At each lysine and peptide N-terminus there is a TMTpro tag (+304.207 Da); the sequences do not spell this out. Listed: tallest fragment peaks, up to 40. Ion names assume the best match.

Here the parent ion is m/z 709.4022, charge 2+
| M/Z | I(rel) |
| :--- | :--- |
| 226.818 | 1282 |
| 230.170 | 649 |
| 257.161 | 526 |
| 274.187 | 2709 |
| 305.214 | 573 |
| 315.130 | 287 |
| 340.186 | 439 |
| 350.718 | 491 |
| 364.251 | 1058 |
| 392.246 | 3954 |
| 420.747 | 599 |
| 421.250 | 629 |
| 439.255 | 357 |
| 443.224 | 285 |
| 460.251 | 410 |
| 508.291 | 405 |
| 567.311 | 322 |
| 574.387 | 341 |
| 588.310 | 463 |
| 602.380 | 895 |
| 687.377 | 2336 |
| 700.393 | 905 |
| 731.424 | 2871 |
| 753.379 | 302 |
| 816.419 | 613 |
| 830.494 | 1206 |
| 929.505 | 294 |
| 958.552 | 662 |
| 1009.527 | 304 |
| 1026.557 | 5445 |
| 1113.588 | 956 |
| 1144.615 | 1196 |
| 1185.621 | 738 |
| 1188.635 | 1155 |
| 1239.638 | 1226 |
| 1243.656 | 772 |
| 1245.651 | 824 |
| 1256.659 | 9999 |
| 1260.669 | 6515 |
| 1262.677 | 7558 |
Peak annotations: y2 +VR (274.187) | y4 +GE (460.251) | y5 +Q (588.310) | y6 +V (687.377) | y7 +E (816.419) | y8 +I (929.505) | y9 +P (1026.557) | b1 +S (392.246) | b3 +PI (602.380) | b4 +E (731.424) | b5 +V (830.494) | b6 +Q (958.552) | b8 +GE (1144.615) | y2-NH3 (257.161) | y4-NH3 (443.224) | y9-NH3 (1009.527) | a1 (364.251) | a3 (574.387) | parent-H2O++ (700.393) | int(QGE) (315.130) | int(PIE) (340.186) | int(PIEV) (439.255) | int(PIEVQ) (567.311) | intact tag (305.214)
Match: SPIEVQGEVR (99%)
Mods: only the fixed ones
Explained intensity: 45%
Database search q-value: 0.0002
Protein match: Hemolysin (yugS, Q6MQ43)
Taxon: Bdellovibrio bacteriovorus
Order not fixed by the main ion series: G7-E8, V9-R10

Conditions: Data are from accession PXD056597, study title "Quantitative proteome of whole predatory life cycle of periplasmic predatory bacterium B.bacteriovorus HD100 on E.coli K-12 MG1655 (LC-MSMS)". Sample from Bdellovibrio bacteriovorus HD100. Sample details: strain: HD100 and K-12 MG1655; material: cell pellet; genotype: wild type; medium: Ca/HEPES buffer. Digestion was done with trypsin. The peptides were measured on Orbitrap Fusion Lumos.